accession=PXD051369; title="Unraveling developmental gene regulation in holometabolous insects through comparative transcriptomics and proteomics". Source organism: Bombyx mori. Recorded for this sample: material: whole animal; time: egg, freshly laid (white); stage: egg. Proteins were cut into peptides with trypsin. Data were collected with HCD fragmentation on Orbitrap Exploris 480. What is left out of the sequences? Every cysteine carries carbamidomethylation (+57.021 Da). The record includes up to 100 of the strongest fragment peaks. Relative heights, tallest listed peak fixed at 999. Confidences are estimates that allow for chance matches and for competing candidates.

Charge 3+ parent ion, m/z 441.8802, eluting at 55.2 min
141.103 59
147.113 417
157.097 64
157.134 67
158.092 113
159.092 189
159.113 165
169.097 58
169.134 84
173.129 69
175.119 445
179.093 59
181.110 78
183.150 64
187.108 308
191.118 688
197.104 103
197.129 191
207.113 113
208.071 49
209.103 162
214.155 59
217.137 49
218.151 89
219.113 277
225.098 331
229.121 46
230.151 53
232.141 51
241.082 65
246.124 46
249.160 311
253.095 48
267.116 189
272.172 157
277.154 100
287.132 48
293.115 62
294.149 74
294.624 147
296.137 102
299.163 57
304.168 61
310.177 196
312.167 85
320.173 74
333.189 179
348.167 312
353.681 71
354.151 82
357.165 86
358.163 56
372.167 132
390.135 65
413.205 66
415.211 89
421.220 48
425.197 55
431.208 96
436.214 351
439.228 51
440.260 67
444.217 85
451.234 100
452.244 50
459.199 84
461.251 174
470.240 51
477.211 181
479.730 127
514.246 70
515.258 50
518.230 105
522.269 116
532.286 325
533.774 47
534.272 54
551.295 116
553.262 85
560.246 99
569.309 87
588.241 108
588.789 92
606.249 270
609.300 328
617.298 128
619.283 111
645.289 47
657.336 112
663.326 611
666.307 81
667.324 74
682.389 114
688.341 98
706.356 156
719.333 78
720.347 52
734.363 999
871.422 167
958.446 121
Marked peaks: 158.092 y1-NH3+; 175.119 y1+; 191.118 a2+; 219.113 b2+; 296.137 internal SHA; 333.189 y3+; 348.167 b3-H2O+; 372.167 internal FSH; 436.214 y8++; 444.217 y4-NH3+; 461.251 y4+; 479.730 y9++; 515.258 y5-NH3+; 532.286 y5+; 553.262 y10++; 588.789 y11++; 663.326 y6+; 734.363 y7+; 871.422 y8+; 958.446 y9+
Suggested sequence: FAFSHAMAQSAR
Confidence: confident
Other contenders: none in contention
PTMs: none
Chemical formula: C58H86N18O16S
Calculated monoisotopic mass: 1322.6190 Da
Precursor error: -0.2 ppm
Intensity explained: 39%
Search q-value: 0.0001
Source protein: DUF155 domain-containing protein (A0A8R1WIQ8)
Residues: 221-232
Protein's organism: Bombyx mori
Further peaks fit a co-eluting peptide: KMEEVPSAFER/3 at m/z 441.55, with 451.234 y3+; 518.230 b4+; 522.269 y4+; 609.300 y5+; 617.298 b5+; 706.356 y6+